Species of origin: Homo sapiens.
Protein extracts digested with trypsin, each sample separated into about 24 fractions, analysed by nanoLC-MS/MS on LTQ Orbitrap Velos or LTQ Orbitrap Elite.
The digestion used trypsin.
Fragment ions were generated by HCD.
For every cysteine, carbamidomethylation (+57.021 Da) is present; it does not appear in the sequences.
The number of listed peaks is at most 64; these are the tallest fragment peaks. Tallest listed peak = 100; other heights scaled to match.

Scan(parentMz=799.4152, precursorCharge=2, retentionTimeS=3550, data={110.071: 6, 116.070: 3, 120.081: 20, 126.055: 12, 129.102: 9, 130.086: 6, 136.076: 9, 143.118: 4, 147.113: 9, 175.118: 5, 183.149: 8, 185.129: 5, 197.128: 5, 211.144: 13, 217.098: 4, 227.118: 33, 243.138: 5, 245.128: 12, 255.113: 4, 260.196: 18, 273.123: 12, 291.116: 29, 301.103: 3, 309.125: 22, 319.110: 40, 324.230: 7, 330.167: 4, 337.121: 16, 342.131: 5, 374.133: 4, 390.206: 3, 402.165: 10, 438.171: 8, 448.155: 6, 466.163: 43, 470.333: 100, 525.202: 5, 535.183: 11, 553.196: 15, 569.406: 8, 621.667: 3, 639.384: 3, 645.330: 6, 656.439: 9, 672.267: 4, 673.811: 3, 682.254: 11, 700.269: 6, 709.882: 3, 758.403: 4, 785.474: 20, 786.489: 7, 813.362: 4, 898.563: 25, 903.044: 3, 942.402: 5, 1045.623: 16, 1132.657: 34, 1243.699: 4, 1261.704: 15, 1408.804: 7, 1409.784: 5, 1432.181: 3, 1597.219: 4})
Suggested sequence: [Acetyl]-M[Oxidation]FESFIESVPLLK (confidence 0.99)
Modifications: acetylation on the N-terminus and oxidation on M1; Molecular formula: C75H116N14O22S; Precursor error: +3.1 ppm; Share of listed intensity explained: 74%; Bonds covered: 10 of 12; Observed mass: 1596.816 Da; Residues whose order the peaks leave open: M1-F2, P10-L11
Ions assigned: 120.081 is immonium F, 129.102 is y1-H2O+, 130.086 is y1-NH3+, 147.113 is y1+, 183.149 is internal-PL-CO, 197.128 is internal-VP, 211.144 is internal-PL, 260.196 is y2+, 273.123 is b2-CH4SO+, 309.125 is a2+, 319.110 is b2-H2O+, 324.230 is internal-PLL, 330.167 is internal-IES, 337.121 is b2+, 402.165 is b3-CH4SO+, 438.171 is a3+, 448.155 is b3-H2O+, 466.163 is b3+, 470.333 is y4+, 525.202 is a4+, 535.183 is b4-H2O+, 553.196 is b4+, 569.406 is y5+, 656.439 is y6+, 672.267 is a5+, 682.254 is b5-H2O+, 700.269 is b5+, 785.474 is y7+, 813.362 is b6+, 898.563 is y8+, 942.402 is b7+, 1045.623 is y9+, 1132.657 is y10+, 1243.699 is y11-H2O+, 1261.704 is y11+